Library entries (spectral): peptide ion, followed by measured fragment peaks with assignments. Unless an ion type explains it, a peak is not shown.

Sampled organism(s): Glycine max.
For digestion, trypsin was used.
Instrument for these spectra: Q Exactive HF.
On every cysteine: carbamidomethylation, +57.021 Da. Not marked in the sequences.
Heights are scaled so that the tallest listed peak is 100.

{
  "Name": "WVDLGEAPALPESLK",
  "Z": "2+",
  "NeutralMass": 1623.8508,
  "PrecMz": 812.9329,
  "moz": [159.0916, 258.1072, 258.1601, 282.1812, 286.1574, 314.1342, 347.2281, 401.1813, 555.3156, 573.3242, 686.4059, 854.4980, 925.5354, 1054.5725, 1111.5990, 1224.6799, 1339.7106],
  "I": [45.6, 7.8, 74.2, 8.2, 16.9, 10.5, 14.0, 36.9, 9.2, 100.0, 12.1, 59.4, 25.6, 9.4, 33.0, 10.2, 18.9],
  "ann": ["W immonium", "internal GEA", "a2", "internal PAL", "b2", "internal PES", "y3", "b3", "y5-H2O", "y5", "y6", "y8", "y9", "y10", "y11", "y12", "y13"]
}
Conf.: 0.99

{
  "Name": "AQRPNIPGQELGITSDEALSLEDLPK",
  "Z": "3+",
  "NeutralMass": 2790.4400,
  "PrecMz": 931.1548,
  "moz": [201.1227, 212.1026, 226.1544, 244.1653, 283.1396, 356.2038, 357.2503, 412.1826, 472.2791, 525.2670, 567.2998, 582.2881, 601.3185, 652.3882, 680.3828, 714.4021, 801.4371, 914.5233, 962.5153, 985.5508, 1091.5514, 1114.6129, 1204.6515, 1229.6261, 1261.6675, 1316.6620, 1317.6593, 1346.7484, 1374.7327, 1417.6912, 1587.7924],
  "I": [7.7, 8.3, 13.3, 53.7, 34.1, 17.9, 13.1, 43.8, 14.5, 15.8, 17.4, 13.8, 17.6, 62.8, 100.0, 14.7, 37.1, 22.6, 18.0, 14.7, 39.9, 7.5, 6.6, 15.7, 37.0, 19.2, 21.8, 14.8, 15.9, 46.5, 6.8],
  "ann": ["internal LS", "internal PN", "y2-H2O", "y2", "internal PGQ", "b3", "y3", "internal PGQE", "y4", "internal PGQEL", "b5", "internal PGQELG", "y5", "a6", "b6", "y6", "y7", "y8", "b9", "y9", "b10", "y10", "b11", "y11", "b12", "y12", "y12 isotope", "a13", "b13", "y13", "y15"]
}
Conf.: 0.99

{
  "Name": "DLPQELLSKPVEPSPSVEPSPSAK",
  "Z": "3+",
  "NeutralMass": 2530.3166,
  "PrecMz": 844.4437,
  "moz": [201.1230, 326.1711, 343.1613, 355.1610, 369.1750, 402.2347, 413.2024, 468.2450, 499.7612, 581.3329, 586.3190, 668.3582, 696.3544, 697.3519, 715.3603, 814.4286, 901.4595, 998.5148, 1085.5505, 1121.6165, 1182.6001, 1507.7607],
  "I": [40.3, 26.0, 14.9, 63.5, 14.2, 38.9, 16.6, 43.2, 39.1, 19.8, 100.0, 15.5, 15.5, 20.6, 22.7, 15.8, 25.3, 68.6, 15.6, 18.8, 59.1, 34.4],
  "ann": ["a2", "b3", "internal SPSA", "internal PQE", "internal PSPS", "y4", "internal VEPS", "internal LPQE", "y10^2+", "internal PQELL", "y6", "a6", "b6", "y7-H2O", "y7", "y8", "y9", "y10", "y11", "b10", "y12", "y15"]
}
Conf.: 0.99